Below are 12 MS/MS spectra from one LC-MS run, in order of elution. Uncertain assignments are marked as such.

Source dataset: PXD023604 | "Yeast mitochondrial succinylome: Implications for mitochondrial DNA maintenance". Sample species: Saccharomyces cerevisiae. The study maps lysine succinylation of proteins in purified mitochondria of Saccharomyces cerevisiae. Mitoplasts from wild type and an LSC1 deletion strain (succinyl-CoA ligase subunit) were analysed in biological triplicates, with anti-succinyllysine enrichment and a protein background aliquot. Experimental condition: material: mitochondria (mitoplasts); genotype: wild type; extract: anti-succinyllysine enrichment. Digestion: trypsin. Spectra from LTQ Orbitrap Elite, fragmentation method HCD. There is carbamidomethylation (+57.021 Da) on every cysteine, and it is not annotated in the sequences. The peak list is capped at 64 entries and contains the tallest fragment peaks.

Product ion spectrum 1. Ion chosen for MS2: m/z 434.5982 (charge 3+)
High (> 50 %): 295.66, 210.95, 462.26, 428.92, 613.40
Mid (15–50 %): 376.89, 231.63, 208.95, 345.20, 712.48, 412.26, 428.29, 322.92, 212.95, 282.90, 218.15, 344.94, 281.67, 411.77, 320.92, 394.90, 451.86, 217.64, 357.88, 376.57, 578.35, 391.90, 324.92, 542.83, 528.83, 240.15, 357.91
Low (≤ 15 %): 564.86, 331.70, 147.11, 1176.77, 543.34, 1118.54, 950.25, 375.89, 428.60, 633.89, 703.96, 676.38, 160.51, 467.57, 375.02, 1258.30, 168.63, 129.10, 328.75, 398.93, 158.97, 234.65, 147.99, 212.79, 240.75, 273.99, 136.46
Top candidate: RAPHQVGKPIAK (prob. 0.99)
Molecular formula: C58H100N20O14; Calculated monoisotopic mass: 1300.7728 Da; Precursor neutral mass: 1300.773 Da
Ion assignments: 147.11 -> y(1), 218.15 -> y(2), 428.29 -> y(4), 613.40 -> y(6), 712.48 -> y(7), 462.26 -> b(4), 231.63 -> b(4)²⁺, 295.66 -> b(5)²⁺, 345.20 -> b(6)²⁺, 542.83 -> b(10)²⁺, 578.35 -> b(11)²⁺, 129.10 -> y(1)-H2O, 412.26 -> y(8)-NH3²⁺, 428.60 -> prec-H2O³⁺, 428.92 -> prec-NH3³⁺

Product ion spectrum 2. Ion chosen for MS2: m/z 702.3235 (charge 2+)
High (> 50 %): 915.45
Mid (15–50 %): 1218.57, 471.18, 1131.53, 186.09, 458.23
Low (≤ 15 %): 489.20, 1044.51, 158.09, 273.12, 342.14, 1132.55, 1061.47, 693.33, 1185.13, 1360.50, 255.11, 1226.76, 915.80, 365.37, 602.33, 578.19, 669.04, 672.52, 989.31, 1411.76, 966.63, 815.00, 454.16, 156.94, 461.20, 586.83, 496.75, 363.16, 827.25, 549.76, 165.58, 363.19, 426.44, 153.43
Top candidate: NASSEPSEAQK(+100.02)R (prob. 0.90)
Molecular formula: C55H90N18O25; Calculated monoisotopic mass: 1402.6325 Da; Precursor neutral mass: 1402.632 Da
Ion assignments: 602.33 -> y(4), 915.45 -> y(7), 458.23 -> y(7)²⁺, 1044.51 -> y(8), 1131.53 -> y(9), 1218.57 -> y(10), 186.09 -> b(2), 273.12 -> b(3), 489.20 -> b(5), 255.11 -> b(3)-H2O, 342.14 -> b(4)-H2O, 471.18 -> b(5)-H2O, 158.09 -> a(2), 461.20 -> a(5), 693.33 -> prec-H2O²⁺

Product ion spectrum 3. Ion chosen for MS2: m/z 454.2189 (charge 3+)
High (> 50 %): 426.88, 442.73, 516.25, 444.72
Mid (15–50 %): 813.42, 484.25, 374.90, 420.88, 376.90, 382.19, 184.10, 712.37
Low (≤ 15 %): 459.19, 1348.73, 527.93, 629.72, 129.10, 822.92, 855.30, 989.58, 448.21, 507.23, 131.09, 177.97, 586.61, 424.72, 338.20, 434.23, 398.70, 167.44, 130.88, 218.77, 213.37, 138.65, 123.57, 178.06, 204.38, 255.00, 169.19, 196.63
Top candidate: ESLM(+15.99)ATEK(+100.02)HAK (prob. 0.50); ESLM(+15.99)ATEKHAK(+100.02) (prob. 0.40)
The fragments leave the site open.
Precursor neutral mass: 1359.635 Da
Ion assignments for the leading candidate: 712.37 -> y(5), 813.42 -> y(6), 442.73 -> y(7)²⁺, 516.25 -> y(8)²⁺, 382.19 -> y(9)³⁺, 129.10 -> y(1)-H2O, 398.70 -> y(6)-NH3²⁺, 484.25 -> y(8)-CH4SO²⁺, 507.23 -> y(8)-H2O²⁺, 459.19 -> b(4)-H2O, 448.21 -> prec-H2O³⁺

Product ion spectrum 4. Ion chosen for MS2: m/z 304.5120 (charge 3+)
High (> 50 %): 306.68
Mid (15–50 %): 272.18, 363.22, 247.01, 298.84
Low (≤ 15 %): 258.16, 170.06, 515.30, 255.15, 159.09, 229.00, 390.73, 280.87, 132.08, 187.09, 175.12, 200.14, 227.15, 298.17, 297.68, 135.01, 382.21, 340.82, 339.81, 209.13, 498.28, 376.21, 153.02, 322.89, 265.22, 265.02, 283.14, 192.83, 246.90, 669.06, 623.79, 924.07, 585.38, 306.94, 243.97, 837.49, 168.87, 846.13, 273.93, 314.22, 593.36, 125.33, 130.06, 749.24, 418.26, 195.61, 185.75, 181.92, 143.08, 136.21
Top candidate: WIPPSRR (prob. 0.99)
Molecular formula: C42H66N14O9; Calculated monoisotopic mass: 910.5137 Da; Precursor neutral mass: 910.514 Da
Ion assignments: 175.12 -> y(1), 515.30 -> y(4), 258.16 -> y(4)²⁺, 306.68 -> y(5)²⁺, 363.22 -> y(6)²⁺, 498.28 -> y(4)-NH3, 297.68 -> y(5)-H2O²⁺, 298.17 -> y(5)-NH3²⁺, 272.18 -> a(2), 298.84 -> prec-NH3³⁺, 159.09 -> imm W

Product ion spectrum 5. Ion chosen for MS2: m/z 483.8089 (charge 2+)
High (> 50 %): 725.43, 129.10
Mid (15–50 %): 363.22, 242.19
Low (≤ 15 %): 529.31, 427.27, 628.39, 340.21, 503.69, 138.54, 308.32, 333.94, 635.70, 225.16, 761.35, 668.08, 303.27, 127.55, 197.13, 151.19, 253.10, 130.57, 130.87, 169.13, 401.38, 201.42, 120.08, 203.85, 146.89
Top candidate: LKPVSPGLR (prob. 0.99)
Molecular formula: C44H79N13O11; Calculated monoisotopic mass: 965.6022 Da; Precursor neutral mass: 965.603 Da
Ion assignments: 529.31 -> y(5), 725.43 -> y(7), 363.22 -> y(7)²⁺, 427.27 -> y(8)²⁺, 242.19 -> b(2), 340.21 -> b(7)²⁺, 225.16 -> b(2)-NH3, 169.13 -> int(PV-CO), 197.13 -> int(PV)

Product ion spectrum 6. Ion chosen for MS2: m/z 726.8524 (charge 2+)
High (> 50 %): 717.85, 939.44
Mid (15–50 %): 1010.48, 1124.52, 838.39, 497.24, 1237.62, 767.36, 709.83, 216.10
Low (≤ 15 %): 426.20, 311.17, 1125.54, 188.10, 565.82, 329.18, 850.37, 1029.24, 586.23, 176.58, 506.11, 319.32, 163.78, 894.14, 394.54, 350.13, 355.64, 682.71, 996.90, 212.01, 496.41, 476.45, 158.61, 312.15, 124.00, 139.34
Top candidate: QSLNATANDK(+100.02)YK (prob. 0.50); QSLNATANDKYK(+100.02) (prob. 0.50)
The fragments leave the site open.
Precursor neutral mass: 1451.690 Da
Ion assignments for the leading candidate: 767.36 -> y(5), 838.39 -> y(6), 939.44 -> y(7), 1010.48 -> y(8), 1124.52 -> y(9), 1237.62 -> y(10), 216.10 -> b(2), 329.18 -> b(3), 311.17 -> b(3)-H2O, 312.15 -> b(3)-NH3, 426.20 -> b(4)-NH3, 497.24 -> b(5)-NH3, 1125.54 -> b(10)-H2O, 188.10 -> a(2), 717.85 -> prec-H2O²⁺

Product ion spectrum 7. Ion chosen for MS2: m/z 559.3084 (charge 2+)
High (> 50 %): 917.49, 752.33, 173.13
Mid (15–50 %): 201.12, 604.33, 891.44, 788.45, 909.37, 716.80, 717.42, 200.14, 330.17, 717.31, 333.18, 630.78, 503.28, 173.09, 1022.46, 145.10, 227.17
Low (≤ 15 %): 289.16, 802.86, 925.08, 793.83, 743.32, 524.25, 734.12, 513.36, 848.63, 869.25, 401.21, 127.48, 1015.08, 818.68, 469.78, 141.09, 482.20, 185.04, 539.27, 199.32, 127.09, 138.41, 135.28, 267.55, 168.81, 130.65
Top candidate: TVEALTGAK(+100.02)K (prob. 0.55); TVEALTGAKK(+100.02) (prob. 0.45)
The fragments leave the site open.
Precursor neutral mass: 1116.602 Da
Ion assignments for the leading candidate: 503.28 -> y(4), 604.33 -> y(5), 717.42 -> y(6), 788.45 -> y(7), 917.49 -> y(8), 201.12 -> b(2), 330.17 -> b(3), 401.21 -> b(4), 173.13 -> a(2)

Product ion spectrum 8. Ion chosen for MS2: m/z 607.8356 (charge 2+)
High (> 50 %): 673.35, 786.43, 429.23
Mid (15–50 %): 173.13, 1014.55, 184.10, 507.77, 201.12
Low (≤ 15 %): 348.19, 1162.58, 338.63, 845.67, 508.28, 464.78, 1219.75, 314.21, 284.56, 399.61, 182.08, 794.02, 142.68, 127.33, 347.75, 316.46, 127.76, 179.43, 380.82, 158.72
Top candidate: SLK(+100.02)LPDSVQK (prob. 0.90)
Molecular formula: C53H91N13O19; Calculated monoisotopic mass: 1213.6554 Da; Precursor neutral mass: 1213.657 Da
Ion assignments: 673.35 -> y(6), 786.43 -> y(7), 1014.55 -> y(8), 507.77 -> y(8)²⁺, 201.12 -> b(2), 429.23 -> b(3), 173.13 -> a(2)

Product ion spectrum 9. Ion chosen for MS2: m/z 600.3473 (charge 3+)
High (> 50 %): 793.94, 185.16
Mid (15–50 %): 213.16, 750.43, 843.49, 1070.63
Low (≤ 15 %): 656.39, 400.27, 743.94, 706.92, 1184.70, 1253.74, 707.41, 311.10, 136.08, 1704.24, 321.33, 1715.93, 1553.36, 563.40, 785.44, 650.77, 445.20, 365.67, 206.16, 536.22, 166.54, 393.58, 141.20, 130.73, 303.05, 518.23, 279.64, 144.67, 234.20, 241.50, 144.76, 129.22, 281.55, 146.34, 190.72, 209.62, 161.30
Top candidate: IVSSTGALSLK(+100.02)EIPKR (prob. 0.85); none of these (prob. 0.15)
Molecular formula: C79H139N21O26; Calculated monoisotopic mass: 1798.0200 Da; Precursor neutral mass: 1798.020 Da
Ion assignments: 400.27 -> y(3), 1070.63 -> y(8), 656.39 -> y(11)²⁺, 706.92 -> y(12)²⁺, 750.43 -> y(13)²⁺, 793.94 -> y(14)²⁺, 843.49 -> y(15)²⁺, 213.16 -> b(2), 785.44 -> y(14)-NH3²⁺, 185.16 -> a(2)

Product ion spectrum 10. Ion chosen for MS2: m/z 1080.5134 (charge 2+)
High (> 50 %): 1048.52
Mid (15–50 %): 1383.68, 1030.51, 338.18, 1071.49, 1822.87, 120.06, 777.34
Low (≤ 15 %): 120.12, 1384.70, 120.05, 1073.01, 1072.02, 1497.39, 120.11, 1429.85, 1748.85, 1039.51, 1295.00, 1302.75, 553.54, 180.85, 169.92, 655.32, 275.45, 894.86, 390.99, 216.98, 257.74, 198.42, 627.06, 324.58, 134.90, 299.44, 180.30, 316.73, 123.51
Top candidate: K(+100.02)GTM(+15.99)KDPIIIESYDDYR (prob. 0.50); KGTM(+15.99)K(+100.02)DPIIIESYDDYR (prob. 0.05); none of these (prob. 0.45)
The fragments leave the site open.
Precursor neutral mass: 2159.012 Da
Ion assignments for the leading candidate: 338.18 -> y(2), 1383.68 -> y(11), 777.34 -> b(6), 1822.87 -> b(15), 1048.52 -> prec-CH4SO²⁺, 1071.49 -> prec-H2O²⁺, 1072.02 -> prec-NH3²⁺

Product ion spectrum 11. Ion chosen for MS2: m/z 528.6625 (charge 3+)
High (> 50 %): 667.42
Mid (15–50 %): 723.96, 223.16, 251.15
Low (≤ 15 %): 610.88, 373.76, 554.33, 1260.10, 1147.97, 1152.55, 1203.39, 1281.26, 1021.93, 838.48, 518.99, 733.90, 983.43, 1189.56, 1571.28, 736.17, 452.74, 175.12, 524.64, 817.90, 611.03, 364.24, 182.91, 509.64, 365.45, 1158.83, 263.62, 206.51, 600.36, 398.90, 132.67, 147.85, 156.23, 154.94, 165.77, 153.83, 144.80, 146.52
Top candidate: HIIILRPGPLLGER (prob. 0.90)
Molecular formula: C73H126N22O17; Calculated monoisotopic mass: 1582.9671 Da; Precursor neutral mass: 1582.966 Da
Ion assignments: 175.12 -> y(1), 838.48 -> y(8), 554.33 -> y(10)²⁺, 610.88 -> y(11)²⁺, 667.42 -> y(12)²⁺, 723.96 -> y(13)²⁺, 251.15 -> b(2), 364.24 -> b(3), 373.76 -> b(6)²⁺, 223.16 -> a(2)

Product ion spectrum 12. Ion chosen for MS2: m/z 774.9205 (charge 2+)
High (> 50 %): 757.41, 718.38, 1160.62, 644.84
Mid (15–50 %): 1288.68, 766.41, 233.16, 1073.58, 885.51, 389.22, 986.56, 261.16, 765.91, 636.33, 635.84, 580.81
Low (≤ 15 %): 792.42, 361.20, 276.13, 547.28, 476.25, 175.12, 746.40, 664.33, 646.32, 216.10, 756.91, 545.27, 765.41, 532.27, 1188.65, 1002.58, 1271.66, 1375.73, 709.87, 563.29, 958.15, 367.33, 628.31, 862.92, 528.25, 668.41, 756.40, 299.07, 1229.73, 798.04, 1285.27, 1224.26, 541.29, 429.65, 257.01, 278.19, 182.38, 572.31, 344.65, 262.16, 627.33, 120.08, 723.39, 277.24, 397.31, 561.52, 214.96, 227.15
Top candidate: IFQSSTKPLWWR (prob. 0.99)
Molecular formula: C75H109N19O17; Calculated monoisotopic mass: 1547.8249 Da; Precursor neutral mass: 1547.826 Da
Ion assignments: 175.12 -> y(1), 361.20 -> y(2), 547.28 -> y(3), 757.41 -> y(5), 885.51 -> y(6), 986.56 -> y(7), 1073.58 -> y(8), 1160.62 -> y(9), 580.81 -> y(9)²⁺, 1288.68 -> y(10), 644.84 -> y(10)²⁺, 718.38 -> y(11)²⁺, 261.16 -> b(2), 389.22 -> b(3), 476.25 -> b(4), 563.29 -> b(5), 664.33 -> b(6), 792.42 -> b(7), 1188.65 -> b(10), 1271.66 -> y(10)-NH3, 635.84 -> y(10)-H2O²⁺, 636.33 -> y(10)-NH3²⁺, 709.87 -> y(11)-NH3²⁺, 545.27 -> b(5)-H2O, 646.32 -> b(6)-H2O, 233.16 -> a(2), 765.91 -> prec-H2O²⁺, 766.41 -> prec-NH3²⁺, 216.10 -> int(QS), 276.13 -> int(FQ), 120.08 -> imm F